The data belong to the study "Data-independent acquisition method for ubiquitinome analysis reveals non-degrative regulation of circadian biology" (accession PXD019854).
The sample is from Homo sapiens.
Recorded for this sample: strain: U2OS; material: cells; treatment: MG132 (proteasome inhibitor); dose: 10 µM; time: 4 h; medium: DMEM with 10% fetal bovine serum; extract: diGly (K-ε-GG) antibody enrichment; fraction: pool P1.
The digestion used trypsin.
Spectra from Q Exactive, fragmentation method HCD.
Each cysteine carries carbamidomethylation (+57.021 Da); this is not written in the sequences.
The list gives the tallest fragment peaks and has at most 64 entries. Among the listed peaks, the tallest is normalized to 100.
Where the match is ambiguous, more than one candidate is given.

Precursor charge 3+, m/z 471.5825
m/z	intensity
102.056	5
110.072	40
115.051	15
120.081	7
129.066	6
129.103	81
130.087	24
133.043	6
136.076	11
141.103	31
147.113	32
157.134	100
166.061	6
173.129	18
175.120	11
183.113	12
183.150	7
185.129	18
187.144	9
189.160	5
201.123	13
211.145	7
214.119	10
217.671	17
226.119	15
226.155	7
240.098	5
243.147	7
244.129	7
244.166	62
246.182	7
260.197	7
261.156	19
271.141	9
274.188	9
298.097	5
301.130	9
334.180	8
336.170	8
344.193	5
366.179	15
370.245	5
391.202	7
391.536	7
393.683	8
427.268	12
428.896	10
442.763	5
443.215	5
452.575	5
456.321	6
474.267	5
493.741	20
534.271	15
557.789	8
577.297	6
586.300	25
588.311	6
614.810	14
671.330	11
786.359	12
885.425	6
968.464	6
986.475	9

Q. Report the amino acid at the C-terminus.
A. The residue is lysine (K).

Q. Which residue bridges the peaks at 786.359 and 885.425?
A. Delta = 99.066; match: valine (V) (residue mass 99.068).

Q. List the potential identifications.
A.
- ALK[GG]TVDHCLNK: 99%

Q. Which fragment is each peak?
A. immonium H at 110.07, y1-H2O at 129.10, y1-NH3 at 130.09, immonium C(cam) at 133.04, y1 at 147.11, a2 at 157.13, internal-TV-CO at 173.13, internal-TV-H2O at 183.11, b2 at 185.13, internal-TV at 201.12, y2-H2O at 243.15, y2-NH3 at 244.13, y2 at 261.16, internal-HC at 298.10, y5++ at 336.17, internal-K[GG]T at 344.19, y6++ at 393.68, b3 at 427.27, y7++ at 443.22, y8++ at 493.74, y4 at 534.27, y9++ at 614.81, y5 at 671.33, y6 at 786.36, y7 at 885.43, y8-H2O at 968.46, y8 at 986.48